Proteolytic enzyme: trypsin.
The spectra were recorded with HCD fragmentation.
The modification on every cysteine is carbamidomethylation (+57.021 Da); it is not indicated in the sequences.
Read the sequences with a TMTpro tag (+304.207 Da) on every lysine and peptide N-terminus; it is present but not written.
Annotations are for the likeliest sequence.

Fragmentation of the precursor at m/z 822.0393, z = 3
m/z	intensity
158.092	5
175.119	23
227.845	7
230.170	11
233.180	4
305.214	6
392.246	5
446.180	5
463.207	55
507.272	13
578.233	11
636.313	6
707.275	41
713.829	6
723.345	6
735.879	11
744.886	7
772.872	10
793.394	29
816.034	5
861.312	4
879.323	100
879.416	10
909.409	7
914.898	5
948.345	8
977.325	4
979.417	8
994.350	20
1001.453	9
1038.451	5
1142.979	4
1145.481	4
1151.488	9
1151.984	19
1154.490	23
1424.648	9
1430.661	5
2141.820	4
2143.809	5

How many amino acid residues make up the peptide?
Residue count: 16.

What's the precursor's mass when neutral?
The calculation (m/z − 1.00728) × 3 returns 2463.096 Da.

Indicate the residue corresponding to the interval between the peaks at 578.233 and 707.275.
Spacing 129.042 -> glutamate (E), residue mass 129.043.

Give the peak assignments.
175.119	y1
463.207	y3
578.233	y4
707.275	y5
879.323	y7
994.350	y8
713.829	y9++
914.898	y13++
979.417	y14++
392.246	b1
507.272	b2
636.313	b3
723.345	b4
909.409	b6
1038.451	b7
735.879	b8++
793.394	b9++
879.416	b11++
1001.453	b13++
158.092	y1-NH3
446.180	y3-NH3
861.312	y7-H2O
977.325	y8-NH3
816.034	parent-H2O+++
305.214	whole tag

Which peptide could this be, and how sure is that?
* SDESGEEKN[+0.9840]GDEDCQR: 99%

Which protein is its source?
La-related protein 1 (LARP1, Q6PKG0), residues 225 to 240.

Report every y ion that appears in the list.
y1, y3, y4, y5, y7, y8, y9, y13 and y14.

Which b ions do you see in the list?
b1, b2, b3, b4, b6, b7, b8, b9, b11 and b13.

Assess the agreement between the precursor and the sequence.
The error is +0.3 ppm relative to the theoretical m/z of 822.0390.